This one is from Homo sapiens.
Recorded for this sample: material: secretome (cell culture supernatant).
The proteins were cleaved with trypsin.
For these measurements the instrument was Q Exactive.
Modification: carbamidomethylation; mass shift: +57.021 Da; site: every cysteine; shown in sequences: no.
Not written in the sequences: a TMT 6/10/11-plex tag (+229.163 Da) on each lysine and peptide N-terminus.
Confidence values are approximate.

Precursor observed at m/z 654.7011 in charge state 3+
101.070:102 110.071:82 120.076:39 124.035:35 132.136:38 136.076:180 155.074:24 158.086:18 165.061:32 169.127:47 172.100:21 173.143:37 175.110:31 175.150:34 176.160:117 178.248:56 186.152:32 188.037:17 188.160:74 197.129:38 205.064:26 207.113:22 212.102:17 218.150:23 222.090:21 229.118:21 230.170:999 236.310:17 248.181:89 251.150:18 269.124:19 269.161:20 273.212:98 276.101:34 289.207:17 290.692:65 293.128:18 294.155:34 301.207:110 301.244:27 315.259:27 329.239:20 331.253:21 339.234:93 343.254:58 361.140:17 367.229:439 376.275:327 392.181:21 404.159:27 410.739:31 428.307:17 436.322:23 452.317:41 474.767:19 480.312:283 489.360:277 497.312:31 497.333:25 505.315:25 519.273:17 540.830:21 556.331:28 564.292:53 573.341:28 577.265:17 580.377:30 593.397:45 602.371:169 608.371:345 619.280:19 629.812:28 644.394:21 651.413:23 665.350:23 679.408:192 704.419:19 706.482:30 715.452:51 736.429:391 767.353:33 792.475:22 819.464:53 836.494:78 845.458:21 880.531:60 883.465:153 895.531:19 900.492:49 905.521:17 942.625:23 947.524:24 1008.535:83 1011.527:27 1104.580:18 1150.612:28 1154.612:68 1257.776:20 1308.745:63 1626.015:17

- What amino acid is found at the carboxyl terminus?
  K = lysine.

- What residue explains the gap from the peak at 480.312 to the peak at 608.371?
  The spacing comes out at 128.059. That corresponds to glutamine (Q), residue mass 128.059.

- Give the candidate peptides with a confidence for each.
  HLQAGM(ox)QAYIDIK
Confidence: very strong, 99%

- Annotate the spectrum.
  101.070	Q immonium
110.071	H immonium
136.076	Y immonium
205.064	internal GM(ox)
229.118	internal ID
230.170	intact tag
276.101	internal M(ox)Q
339.234	a1
367.229	b1
376.275	y1
392.181	internal YID
404.159	internal QAGM(ox)
452.317	a2
480.312	b2
489.360	y2
580.377	a3
608.371	b3
651.413	a4
679.408	b4
736.429	b5
819.464	b6-CH4SO
880.531	y5
883.465	b6
947.524	b7-CH4SO
1011.527	b7

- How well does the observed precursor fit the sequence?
  Expected m/z 654.7009; deviation +0.2 ppm.

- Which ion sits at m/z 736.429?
  The peak at m/z 736.429 is assigned to b5, which represents the first 5 residues (HLQAG), charge 1+.